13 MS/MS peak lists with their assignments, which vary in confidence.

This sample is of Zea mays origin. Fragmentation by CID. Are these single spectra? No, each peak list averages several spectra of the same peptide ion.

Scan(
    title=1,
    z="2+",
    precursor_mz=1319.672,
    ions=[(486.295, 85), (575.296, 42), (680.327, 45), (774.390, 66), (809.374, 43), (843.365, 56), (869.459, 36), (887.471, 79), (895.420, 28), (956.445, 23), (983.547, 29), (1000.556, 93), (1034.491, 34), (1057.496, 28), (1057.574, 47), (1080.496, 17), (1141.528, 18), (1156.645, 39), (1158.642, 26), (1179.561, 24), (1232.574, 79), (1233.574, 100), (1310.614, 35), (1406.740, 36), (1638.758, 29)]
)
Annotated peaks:
680.327 → y6
809.374 → y7
1232.574 → y12
1638.758 → y16
575.296 → b6
774.390 → b8
887.471 → b9
1000.556 → b10
1057.574 → b11
1156.645 → b12
1406.740 → b14
869.459 → b9-H2O
1233.574 → y12+i
Call: VTTSVSQAILGVYSPPSAAEFTGEAR, fairly high
Chemical formula: C116H184N30O40
Intensity explained: 65%

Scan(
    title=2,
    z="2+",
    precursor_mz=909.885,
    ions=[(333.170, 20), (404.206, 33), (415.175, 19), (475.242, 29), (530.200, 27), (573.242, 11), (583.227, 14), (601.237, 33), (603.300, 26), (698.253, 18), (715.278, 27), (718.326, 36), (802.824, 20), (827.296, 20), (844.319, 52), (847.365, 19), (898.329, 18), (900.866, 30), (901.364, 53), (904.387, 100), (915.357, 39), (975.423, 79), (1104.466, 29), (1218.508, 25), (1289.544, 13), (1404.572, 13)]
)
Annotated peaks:
333.170 → y3
404.206 → y4
475.242 → y5
603.300 → y7
718.326 → y8
847.365 → y9
904.387 → y10
975.423 → y11
1104.466 → y12
1218.508 → y13
1289.544 → y14
1404.572 → y15
802.824 → y17(2+)
415.175 → b4
530.200 → b5
601.237 → b6
715.278 → b7
844.319 → b8
915.357 → b9
583.227 → b6-H2O
698.253 → b7-NH3
827.296 → b8-NH3
898.329 → b9-NH3
573.242 → a6
900.866 → p-H2O(2+)
901.364 → p-NH3(2+)
Call: VDAEDANEAGEDGAAAEGK, high
Chemical formula: C71H111N21O35
Intensity explained: 100%

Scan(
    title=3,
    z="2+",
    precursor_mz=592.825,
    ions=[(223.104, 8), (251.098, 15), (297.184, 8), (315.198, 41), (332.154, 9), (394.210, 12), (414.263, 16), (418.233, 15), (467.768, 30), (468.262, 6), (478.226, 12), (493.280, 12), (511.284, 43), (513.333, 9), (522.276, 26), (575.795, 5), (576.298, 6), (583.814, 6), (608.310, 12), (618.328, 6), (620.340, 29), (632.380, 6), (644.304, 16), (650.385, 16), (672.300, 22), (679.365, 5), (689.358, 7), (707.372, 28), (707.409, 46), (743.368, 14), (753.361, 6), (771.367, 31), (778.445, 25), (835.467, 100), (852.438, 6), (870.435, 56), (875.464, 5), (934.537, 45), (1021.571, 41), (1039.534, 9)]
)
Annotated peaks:
315.198 → y3
414.263 → y4
513.333 → y5
650.385 → y6
707.409 → y7
778.445 → y8
835.467 → y9
418.233 → y9(2+)
934.537 → y10
467.768 → y10(2+)
1021.571 → y11
511.284 → y11(2+)
251.098 → b2
478.226 → b5
672.300 → b7
771.367 → b8
870.435 → b9
297.184 → y3-H2O
332.154 → b3-H2O
753.361 → b8-H2O
223.104 → a2
644.304 → a7
743.368 → a8
583.814 → p-H2O(2+)
468.262 → y10(2+)+i
Call: YSVGAGHVVPAK, high
Chemical formula: C54H85N15O15
Intensity explained: 78%

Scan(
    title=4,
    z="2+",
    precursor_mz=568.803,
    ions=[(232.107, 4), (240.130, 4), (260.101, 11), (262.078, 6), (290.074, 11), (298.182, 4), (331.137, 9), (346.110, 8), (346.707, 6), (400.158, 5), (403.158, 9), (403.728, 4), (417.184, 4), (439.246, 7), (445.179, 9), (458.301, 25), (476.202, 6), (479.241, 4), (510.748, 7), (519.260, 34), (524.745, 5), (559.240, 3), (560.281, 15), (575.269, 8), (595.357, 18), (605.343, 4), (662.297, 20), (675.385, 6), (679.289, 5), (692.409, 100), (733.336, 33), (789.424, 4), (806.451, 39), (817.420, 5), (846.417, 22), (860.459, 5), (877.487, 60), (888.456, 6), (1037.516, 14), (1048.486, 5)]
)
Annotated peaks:
458.301 → y4
595.357 → y5
298.182 → y5(2+)
692.409 → y6
346.707 → y6(2+)
806.451 → y7
403.728 → y7(2+)
877.487 → y8
439.246 → y8(2+)
1037.516 → y9
519.260 → y9(2+)
260.101 → b2
331.137 → b3
445.179 → b4
679.289 → b6
675.385 → y6-NH3
789.424 → y7-NH3
860.459 → y8-NH3
510.748 → y9-NH3(2+)
232.107 → a2
417.184 → a4
560.281 → p-NH3(2+)
346.110 → internal-C[Carbamidomethyl]AN
Call: VC[Carbamidomethyl]ANPHGLIR, high
Chemical formula: C48H81N17O13S
Intensity explained: 72%

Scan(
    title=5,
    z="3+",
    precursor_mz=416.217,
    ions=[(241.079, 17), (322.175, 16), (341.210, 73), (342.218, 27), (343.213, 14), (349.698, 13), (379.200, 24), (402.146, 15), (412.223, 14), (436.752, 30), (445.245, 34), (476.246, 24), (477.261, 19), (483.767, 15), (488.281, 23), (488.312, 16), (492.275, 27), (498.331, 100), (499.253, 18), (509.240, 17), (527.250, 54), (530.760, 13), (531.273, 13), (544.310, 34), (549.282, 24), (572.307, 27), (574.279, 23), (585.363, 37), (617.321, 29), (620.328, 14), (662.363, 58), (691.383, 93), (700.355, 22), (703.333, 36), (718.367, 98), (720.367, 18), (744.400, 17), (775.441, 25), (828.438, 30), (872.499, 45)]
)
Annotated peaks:
445.245 → y5
544.310 → y6
691.383 → y7
828.438 → y8
530.760 → y10(2+)
574.279 → y11(2+)
Call: VSTMHFVGAAAR, high
Chemical formula: C54H87N17O15S
Intensity explained: 18%

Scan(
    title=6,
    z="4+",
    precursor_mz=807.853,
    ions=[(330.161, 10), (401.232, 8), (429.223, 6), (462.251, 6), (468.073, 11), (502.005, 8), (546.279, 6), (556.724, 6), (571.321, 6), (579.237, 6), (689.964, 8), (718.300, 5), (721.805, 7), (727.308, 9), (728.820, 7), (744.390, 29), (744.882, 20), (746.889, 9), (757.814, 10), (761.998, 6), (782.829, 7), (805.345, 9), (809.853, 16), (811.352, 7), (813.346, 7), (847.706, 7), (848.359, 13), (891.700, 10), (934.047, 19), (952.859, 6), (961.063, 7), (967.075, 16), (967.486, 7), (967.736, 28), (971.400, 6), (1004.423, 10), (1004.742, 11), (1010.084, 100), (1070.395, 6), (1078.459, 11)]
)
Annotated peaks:
689.964 → y19(3+)
761.998 → y21(3+)
934.047 → y25(3+)
967.075 → y26(3+)
1010.084 → y27(3+)
757.814 → y27(4+)
330.161 → b3
429.223 → b4
718.300 → y13-NH3(2+)
401.232 → a4
Call: TVEVEEEEESKGEEATEESKSEEATEGEK, low

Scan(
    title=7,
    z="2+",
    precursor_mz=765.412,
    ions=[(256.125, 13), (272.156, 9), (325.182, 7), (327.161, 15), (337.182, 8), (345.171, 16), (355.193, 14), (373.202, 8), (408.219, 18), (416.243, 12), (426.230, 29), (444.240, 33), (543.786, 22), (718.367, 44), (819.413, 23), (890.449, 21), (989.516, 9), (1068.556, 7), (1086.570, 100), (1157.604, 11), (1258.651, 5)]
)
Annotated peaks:
718.367 → y8
819.413 → y9
890.449 → y10
989.516 → y11
1086.570 → y12
543.786 → y12(2+)
1157.604 → y13
1258.651 → y14
272.156 → b3
373.202 → b4
444.240 → b5
1068.556 → y12-H2O
355.193 → b4-H2O
426.230 → b5-H2O
416.243 → a5
256.125 → internal-TPG
327.161 → internal-ATPG
345.171 → internal-ATTA
Call: VATTAPVATPGSSTAAK, fairly high
Chemical formula: C65H112N18O24
Intensity explained: 92%

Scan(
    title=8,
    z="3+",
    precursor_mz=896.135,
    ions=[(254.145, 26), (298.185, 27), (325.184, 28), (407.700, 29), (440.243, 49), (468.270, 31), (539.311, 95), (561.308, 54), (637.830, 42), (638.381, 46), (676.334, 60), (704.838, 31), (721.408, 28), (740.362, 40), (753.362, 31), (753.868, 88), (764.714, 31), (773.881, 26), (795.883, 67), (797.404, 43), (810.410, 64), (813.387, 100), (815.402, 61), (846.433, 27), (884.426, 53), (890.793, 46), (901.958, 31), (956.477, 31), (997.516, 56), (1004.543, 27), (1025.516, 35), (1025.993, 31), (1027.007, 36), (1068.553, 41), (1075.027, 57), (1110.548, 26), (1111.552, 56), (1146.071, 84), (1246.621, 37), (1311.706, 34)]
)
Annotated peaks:
561.308 → y5
676.334 → y6
813.387 → y7
884.426 → y8
997.516 → y9
1068.553 → y10
298.185 → b3
468.270 → b5
539.311 → b6
638.381 → b7
1004.543 → b11
637.830 → b15(2+)
753.362 → b17(2+)
901.958 → b20(2+)
797.404 → y16-H2O(2+)
721.408 → b8-H2O
440.243 → internal-PTVAA
Call: VPTVAAVTGHAAAAGC[Carbamidomethyl]ALALAHDAALMR, fairly high
Chemical formula: C115H192N36O34S2
Intensity explained: 45%

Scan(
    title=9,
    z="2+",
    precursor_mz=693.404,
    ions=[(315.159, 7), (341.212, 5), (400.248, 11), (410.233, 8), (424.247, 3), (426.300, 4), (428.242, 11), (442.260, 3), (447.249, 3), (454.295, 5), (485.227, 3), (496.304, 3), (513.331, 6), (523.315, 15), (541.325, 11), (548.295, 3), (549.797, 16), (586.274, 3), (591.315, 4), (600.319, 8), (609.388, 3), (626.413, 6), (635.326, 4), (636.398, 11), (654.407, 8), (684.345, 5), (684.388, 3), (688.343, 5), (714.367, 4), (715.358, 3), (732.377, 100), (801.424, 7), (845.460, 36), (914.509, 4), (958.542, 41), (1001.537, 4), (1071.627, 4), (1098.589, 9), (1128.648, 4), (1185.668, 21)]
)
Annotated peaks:
447.249 → y4
548.295 → y5
635.326 → y6
732.377 → y7
845.460 → y8
958.542 → y9
1071.627 → y10
1128.648 → y11
1185.668 → y12
315.159 → b4
428.242 → b5
541.325 → b6
654.407 → b7
714.367 → y7-H2O
715.358 → y7-NH3
410.233 → b5-H2O
523.315 → b6-H2O
636.398 → b7-H2O
400.248 → a5
513.331 → a6
626.413 → a7
684.388 → p-H2O(2+)
341.212 → internal-GGIL
485.227 → internal-PSTAQ
586.274 → internal-PSTAQT
Call: TVGGILLPSTAQTK, high
Chemical formula: C61H108N16O20
Intensity explained: 81%

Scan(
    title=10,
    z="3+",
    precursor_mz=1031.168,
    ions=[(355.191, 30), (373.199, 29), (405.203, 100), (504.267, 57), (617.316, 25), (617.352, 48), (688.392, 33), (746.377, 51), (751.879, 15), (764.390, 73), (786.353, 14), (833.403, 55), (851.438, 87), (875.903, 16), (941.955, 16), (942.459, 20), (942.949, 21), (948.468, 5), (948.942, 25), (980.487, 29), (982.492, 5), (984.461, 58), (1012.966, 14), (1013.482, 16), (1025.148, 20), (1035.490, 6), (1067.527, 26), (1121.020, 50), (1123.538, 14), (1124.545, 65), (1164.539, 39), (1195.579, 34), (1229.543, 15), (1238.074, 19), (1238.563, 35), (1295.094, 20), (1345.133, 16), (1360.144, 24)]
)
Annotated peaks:
405.203 → y3
504.267 → y4
617.352 → y5
688.392 → y6
980.487 → y8
1067.527 → y9
1124.545 → y10
1195.579 → y11
786.353 → y14(2+)
941.955 → y17(2+)
1121.020 → y21(2+)
1164.539 → y22(2+)
1238.074 → y23(2+)
1360.144 → y25(2+)
373.199 → b4
617.316 → b6
764.390 → b7
851.438 → b8
948.468 → b9
1035.490 → b10
1229.543 → y23-NH3(2+)
355.191 → b4-H2O
746.377 → b7-H2O
833.403 → b8-H2O
1025.148 → p-H2O(3+)
942.459 → y17(2+)+i
942.949 → y17(2+)+2i
1238.563 → y23(2+)+i
Call: VSSVPFFSPSSSPTLNDFAGSEYALVTER, high
Chemical formula: C139H207N33O47
Intensity explained: 84%

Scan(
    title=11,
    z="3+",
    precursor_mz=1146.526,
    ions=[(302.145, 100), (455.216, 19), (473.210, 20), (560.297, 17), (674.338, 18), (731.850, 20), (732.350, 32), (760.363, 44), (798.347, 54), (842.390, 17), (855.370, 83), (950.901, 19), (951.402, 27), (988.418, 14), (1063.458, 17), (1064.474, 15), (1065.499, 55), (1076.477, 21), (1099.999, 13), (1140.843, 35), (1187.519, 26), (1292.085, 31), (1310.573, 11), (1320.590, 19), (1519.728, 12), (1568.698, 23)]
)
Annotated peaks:
302.145 → y2
473.210 → y4
798.347 → y7
855.370 → y8
1065.499 → y10
731.850 → y14(2+)
1519.728 → y15
760.363 → y15(2+)
1064.474 → y20(2+)
1099.999 → y21(2+)
560.297 → b5
674.338 → b6
1076.477 → b10
1310.573 → b12
1292.085 → b24(2+)
1320.590 → b25(2+)
1568.698 → b30(2+)
988.418 → b9-NH3
1140.843 → p-NH3(3+)
732.350 → y14(2+)+i
Call: YSPVLNTDDAYASQETYGPDGKPIGPPMGNPW, fairly high
Chemical formula: C154H221N37O51S
Intensity explained: 84%

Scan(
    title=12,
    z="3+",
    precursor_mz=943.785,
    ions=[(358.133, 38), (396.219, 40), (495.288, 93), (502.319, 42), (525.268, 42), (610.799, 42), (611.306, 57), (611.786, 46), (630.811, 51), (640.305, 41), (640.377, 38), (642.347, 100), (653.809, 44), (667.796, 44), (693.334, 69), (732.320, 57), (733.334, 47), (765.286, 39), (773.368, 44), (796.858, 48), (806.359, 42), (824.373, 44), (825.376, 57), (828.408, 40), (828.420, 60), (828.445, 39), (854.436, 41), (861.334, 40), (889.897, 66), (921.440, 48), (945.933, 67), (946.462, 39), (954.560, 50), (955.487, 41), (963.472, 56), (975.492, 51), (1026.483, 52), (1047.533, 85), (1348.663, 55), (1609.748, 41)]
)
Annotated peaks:
693.334 → y6
824.373 → y7
610.799 → y11(2+)
1348.663 → y13
396.219 → b4
495.288 → b5
642.347 → b6
1047.533 → b10
1609.748 → b16
630.811 → y12-NH3(2+)
611.306 → y11(2+)+i
Call: VPQAVFGQGYGM[Oxidation]TEAGPVLSMC[Carbamidomethyl]PAFAK, fairly high
Chemical formula: C126H193N31O37S3
Intensity explained: 33%

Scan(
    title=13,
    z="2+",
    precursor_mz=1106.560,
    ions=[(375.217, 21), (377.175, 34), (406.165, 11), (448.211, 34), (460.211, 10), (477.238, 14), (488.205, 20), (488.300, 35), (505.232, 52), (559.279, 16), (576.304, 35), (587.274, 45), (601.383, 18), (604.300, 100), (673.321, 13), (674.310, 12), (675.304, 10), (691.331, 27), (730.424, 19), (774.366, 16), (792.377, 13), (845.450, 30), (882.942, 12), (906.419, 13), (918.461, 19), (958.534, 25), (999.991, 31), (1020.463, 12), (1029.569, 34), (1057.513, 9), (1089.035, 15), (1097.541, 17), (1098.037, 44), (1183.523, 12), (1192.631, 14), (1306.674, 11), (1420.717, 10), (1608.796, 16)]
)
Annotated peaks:
375.217 → y3
488.300 → y4
601.383 → y5
730.424 → y6
845.450 → y7
958.534 → y8
1029.569 → y9
1192.631 → y10
1306.674 → y11
1420.717 → y12
1608.796 → y14
882.942 → y16(2+)
918.461 → y17(2+)
999.991 → y18(2+)
377.175 → b3
448.211 → b4
505.232 → b5
604.300 → b6
691.331 → b7
792.377 → b8
906.419 → b9
1020.463 → b10
1183.523 → b11
488.205 → b5-NH3
587.274 → b6-NH3
673.321 → b7-H2O
674.310 → b7-NH3
774.366 → b8-H2O
477.238 → a5
576.304 → a6
1097.541 → p-H2O(2+)
1098.037 → p-NH3(2+)
406.165 → internal-NYAG
675.304 → b7-NH3+i
Call: VNYAGVSTNNYALDEILEVK, high
Chemical formula: C98H154N24O34
Intensity explained: 94%